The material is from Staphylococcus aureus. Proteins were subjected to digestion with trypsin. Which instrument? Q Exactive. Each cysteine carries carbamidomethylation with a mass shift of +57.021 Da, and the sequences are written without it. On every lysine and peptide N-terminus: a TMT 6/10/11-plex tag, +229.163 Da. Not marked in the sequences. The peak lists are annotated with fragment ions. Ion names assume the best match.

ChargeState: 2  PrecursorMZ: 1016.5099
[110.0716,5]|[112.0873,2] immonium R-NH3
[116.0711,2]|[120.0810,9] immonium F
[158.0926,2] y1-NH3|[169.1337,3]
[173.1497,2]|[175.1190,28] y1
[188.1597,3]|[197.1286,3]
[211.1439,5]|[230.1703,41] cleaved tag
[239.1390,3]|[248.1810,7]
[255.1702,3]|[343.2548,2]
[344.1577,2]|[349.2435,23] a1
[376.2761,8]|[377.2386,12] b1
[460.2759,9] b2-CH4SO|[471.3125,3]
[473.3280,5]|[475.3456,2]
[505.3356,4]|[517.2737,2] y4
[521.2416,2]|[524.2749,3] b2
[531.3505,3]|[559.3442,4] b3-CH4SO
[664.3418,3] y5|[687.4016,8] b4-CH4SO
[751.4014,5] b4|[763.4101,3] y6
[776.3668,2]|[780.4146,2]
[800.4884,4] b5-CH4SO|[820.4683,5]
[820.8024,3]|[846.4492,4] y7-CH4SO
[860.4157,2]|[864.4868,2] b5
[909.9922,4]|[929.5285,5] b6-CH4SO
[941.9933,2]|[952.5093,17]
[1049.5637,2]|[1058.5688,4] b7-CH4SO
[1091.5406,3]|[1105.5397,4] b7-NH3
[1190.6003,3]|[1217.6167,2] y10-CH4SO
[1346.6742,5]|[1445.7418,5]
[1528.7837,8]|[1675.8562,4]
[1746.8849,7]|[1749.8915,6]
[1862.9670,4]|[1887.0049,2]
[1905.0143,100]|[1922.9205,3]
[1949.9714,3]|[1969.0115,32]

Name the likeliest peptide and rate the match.
FM(ox)VQLEEM(ox)VFNLDR, 0.99